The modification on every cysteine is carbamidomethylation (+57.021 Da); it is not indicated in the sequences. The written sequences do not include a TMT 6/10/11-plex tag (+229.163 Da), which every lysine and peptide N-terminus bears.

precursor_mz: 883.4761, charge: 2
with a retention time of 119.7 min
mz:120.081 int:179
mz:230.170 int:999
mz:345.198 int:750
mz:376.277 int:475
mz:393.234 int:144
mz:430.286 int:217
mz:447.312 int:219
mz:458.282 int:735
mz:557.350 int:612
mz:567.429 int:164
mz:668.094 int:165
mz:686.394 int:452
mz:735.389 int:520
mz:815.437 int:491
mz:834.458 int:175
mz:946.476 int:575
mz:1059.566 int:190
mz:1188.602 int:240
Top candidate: DLVEEMLEMAK - almost certain, 99%
Modifications: only the fixed ones
Calculated monoisotopic mass: 1764.9407 Da
Precursor error: -1.8 ppm
Bonds covered: 10 of 10
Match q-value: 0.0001
Source protein: Apolipoprotein Bb, tandem duplicate 1 isoform X1 (apobb.1, A0A8M2B7H0)
Position in protein: 406-416
Assigned peaks: tag ion at 230.170, b(1) at 345.198, y(1) at 376.277, a(2) at 430.286, y(2) at 447.312, b(2) at 458.282, b(3) at 557.350, b(4) at 686.394, b(5) at 815.437, b(6) at 946.476, b(7) at 1059.566, b(8) at 1188.602

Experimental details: Material from Danio rerio was analysed. Recorded for this sample: material: liver; time: 21 days exposure. Enzyme used for proteolysis: trypsin. Spectra from Q Exactive.